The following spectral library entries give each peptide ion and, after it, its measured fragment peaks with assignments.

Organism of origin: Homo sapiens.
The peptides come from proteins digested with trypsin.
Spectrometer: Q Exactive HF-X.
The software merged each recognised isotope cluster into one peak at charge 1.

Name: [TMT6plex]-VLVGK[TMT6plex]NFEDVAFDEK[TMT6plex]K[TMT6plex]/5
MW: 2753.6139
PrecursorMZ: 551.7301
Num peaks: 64
102.055 53 Imm-E
110.072 70
120.081 625 Imm-F
136.076 97
175.119 35
187.108 80 int(DV-CO)
191.118 51
199.181 28
215.103 33 int(DV)
230.171 403 cleaved tag
248.182 58
301.245 67 a1
329.240 210 b1
343.255 45
376.277 134 y1
415.288 27 int(GK[TMT6plex])
430.288 63
442.324 406 b2
473.248 35
541.393 91 b3
543.372 76
584.398 29
631.379 28
643.354 62
666.354 28
699.426 33
700.430 68
705.453 29
733.536 109 y2
741.477 34
822.487 32
851.434 70
862.579 329 y3
870.500 32
877.492 31
920.469 40
927.678 77 a5
955.673 382 b5
967.549 57
970.559 39
977.606 471 y4
1025.718 30
1038.587 107
1041.595 45
1041.722 151 a6
1057.657 46
1069.717 715 b6
1124.675 699 y5
1132.623 26
1188.791 149 a7
1195.713 703 y6
1216.785 252 b7
1252.680 43
1294.781 128 y7
1303.729 86
1317.835 47 a8
1345.829 126 b8
1388.872 30
1409.809 210 y8
1443.833 96 b9-NH3
1460.856 999 b9
1559.925 69 b10
1630.960 27 b11
1654.075 28
Probability: 99%

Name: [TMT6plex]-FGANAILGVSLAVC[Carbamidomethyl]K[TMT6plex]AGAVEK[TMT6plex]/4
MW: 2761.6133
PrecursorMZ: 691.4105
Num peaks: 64
101.071 61
102.055 74 Imm-E
110.072 441
120.081 480 Imm-F
124.087 63
133.043 48 Imm-C(cam)
136.076 247
143.118 59 int(LG-CO)
158.093 45
159.092 208
169.134 44
171.113 64 int(LG)
173.129 54 int(SL-CO)
173.150 71
175.120 221
186.154 46
188.160 49
201.124 80 int(SL)
226.119 55
227.103 51
230.171 999 cleaved tag
248.182 285
288.204 45
289.086 83
313.245 46
330.271 49
339.204 53
376.277 411 y1
377.240 46 b1
436.155 66
476.307 45
479.291 64
489.360 52
505.321 130 y2
518.297 50 int(C[Carbamidomethyl]K[TMT6plex])
532.379 598
575.379 77
578.360 95
604.389 111 y3
619.342 390 b4
660.891 138 y8²⁺
661.387 206 y8²⁺ isotope
675.426 54 y4
732.451 127 y5
803.463 617 b6
816.461 70
883.491 70
916.548 198 b7
940.512 90
973.570 255 b8
1094.642 275
1141.659 63 b10-H2O
1160.744 81 y7
1185.720 58
1225.592 114
1227.597 87
1334.757 45
1419.846 286 y9
1490.881 319 y10
1603.972 85 y11
1690.999 257 y12
1847.091 149 y14
1960.172 50
2763.711 65
Probability: 99%

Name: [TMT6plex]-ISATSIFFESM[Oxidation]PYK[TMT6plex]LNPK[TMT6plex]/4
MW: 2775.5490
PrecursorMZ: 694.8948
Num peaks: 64
102.055 84 Imm-E
110.071 182
120.081 999 Imm-F
141.103 175
169.098 284
169.134 245
197.129 98
199.072 79
217.083 67
230.171 643 cleaved tag
262.119 153
267.150 111
277.119 67
316.166 140
343.255 92 b1
376.277 249 y1
430.211 232
473.330 536 y2
480.314 115
501.283 79
501.324 79 b3
529.279 144
547.342 331
551.352 106
587.374 94 y3
602.373 133 b4
618.380 413 int(PYK[TMT6plex])
653.383 96
666.379 756
671.394 329 b5-H2O
689.405 484 b5
733.453 165
751.468 143
755.438 179
779.463 486
784.479 171 b6-H2O
802.490 403 b6
845.511 84 int(PYK[TMT6plex]LN)
850.501 472
907.522 349
949.558 276 b7
956.512 381
1021.565 359
1071.541 275
1090.587 418
1108.598 388
1161.711 100
1184.626 289
1192.619 68
1209.644 67
1219.626 482
1237.641 508
1283.696 75
1317.833 658 y7
1319.689 67
1336.709 165
1397.737 79
1400.869 85 y8-CH4SO
1487.904 157 y9-CH4SO
1544.807 97
1616.946 101 y10-CH4SO
1712.897 182
1764.014 81 y11-CH4SO
2712.565 80
Probability: 99%

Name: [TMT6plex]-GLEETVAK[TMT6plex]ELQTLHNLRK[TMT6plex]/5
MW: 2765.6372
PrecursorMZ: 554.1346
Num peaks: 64
102.055 241 Imm-E
110.072 160 Imm-H
120.081 89
136.076 280
173.129 79
175.120 63
184.097 159
229.119 96
230.171 654 cleaved tag
287.193 108 b1
372.282 129 a2
376.277 183 y1
386.261 91
392.183 60
400.277 320 b2
429.304 198 int(AK[TMT6plex])
433.298 70
487.310 85 int(K[TMT6plex]E)
501.325 100 a3
513.362 119
528.372 68 int(VAK[TMT6plex])
529.320 552 b3
558.347 192 int(AK[TMT6plex]E)
584.399 350
630.366 77 a4
658.363 552 b4
683.468 344
713.405 71
715.384 70
731.416 58 a5
741.401 384 b5-H2O
742.482 72 y4-NH3
759.411 429 b5
759.506 61 y4
812.474 100
846.532 90
863.558 115
879.538 123 y5-NH3
896.566 247 y5
950.606 58
1009.650 175 y6
1107.649 88
1110.698 545 y7
1203.714 74
1221.734 248 y8-NH3
1238.757 613 y8
1267.765 58
1286.777 211 b8
1351.842 201 y9
1387.825 95 a9
1415.820 292 b9
1480.884 149 y10
1661.095 661
1682.022 96
1736.040 76
1753.058 246
1821.126 88 y11-NH3
1838.144 359 y11
1891.173 129 y12-H2O
1893.163 141
1909.181 999 y12
1991.230 116 y13-NH3
2008.250 420 y13
2109.296 177 y14
Probability: 99%

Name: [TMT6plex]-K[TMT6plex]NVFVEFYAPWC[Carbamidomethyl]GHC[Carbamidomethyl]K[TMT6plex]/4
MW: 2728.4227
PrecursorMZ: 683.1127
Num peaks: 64
101.071 29
102.055 65 Imm-E
110.072 301 Imm-H
120.081 274 Imm-F
125.071 55
133.043 65 Imm-C(cam)
136.076 324 Imm-Y
159.092 102 Imm-W
167.093 40 int(GH-CO)
169.134 68
172.061 41
173.150 30
175.120 73
188.160 28
195.088 45 int(GH)
197.129 50
229.119 27 int(VE)
230.171 578 cleaved tag
248.182 26
256.146 121 int(PW-CO)
277.119 33 int(EF)
284.140 117 int(PW)
313.245 33
330.271 33
355.120 26 int(C[Carbamidomethyl]GH)
376.277 257 y1
377.241 32
415.288 25
444.171 30 int(PWC[Carbamidomethyl])
447.314 59
518.352 26
536.308 350 y2
559.435 33 a1
586.342 62
587.430 35 b1
673.367 183 y3
673.478 42 a2
678.347 58
701.474 109 b2
730.389 169 y4
772.547 214 a3
800.542 197 b3
890.420 188 y5
919.616 98 a4
947.611 330 b4
1018.685 62 a5
1046.680 256 b5
1076.500 59 y6
1091.604 38
1147.729 110 a6
1173.554 153 y7
1175.723 999 b6
1266.733 29
1294.798 110 a7
1322.792 593 b7
1457.861 73 a8
1485.856 220 b8
1556.894 145 b9
1624.906 61
2053.160 27
2396.355 38
2456.386 30
2573.376 112
2730.500 136
Probability: 99%

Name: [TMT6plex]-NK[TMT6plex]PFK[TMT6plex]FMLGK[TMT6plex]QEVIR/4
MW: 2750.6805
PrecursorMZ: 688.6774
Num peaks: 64
110.071 37
112.087 11 Imm-R-NH3
120.081 29 Imm-F
136.076 28
155.126 26
156.124 23
158.093 17 y1-NH3
158.130 20
158.136 21
169.134 12
173.150 24
175.119 158 y1
176.160 16
186.153 16
188.160 16
197.129 13
229.168 12
230.171 273 cleaved tag
245.129 15
248.181 18
288.204 11 y2
344.214 27 b1
376.277 34
387.273 28 y3
461.239 14
489.361 13
532.277 24
604.297 11
673.478 38 a2
701.473 47 b2
724.421 13
812.461 16
861.996 16
911.530 12
1058.657 12 y7
1072.717 19
1171.740 20 y8
1221.736 43
1302.853 11 b5
1449.846 26 y10
1580.967 22 b7
1894.103 13
1908.062 16
1911.075 13
2051.231 43 y13
2209.310 18
2307.374 18
2337.438 34 a12
2365.430 150 b12
2408.498 12 y14
2420.423 36
2425.441 34
2436.504 13 a13
2437.443 162
2437.507 28 a13 isotope
2443.460 111
2464.503 49 b13
2522.532 48
2577.585 18 b14
2578.555 126
2595.575 875
2692.666 13
2734.672 91
2751.698 999 parent
Probability: 99%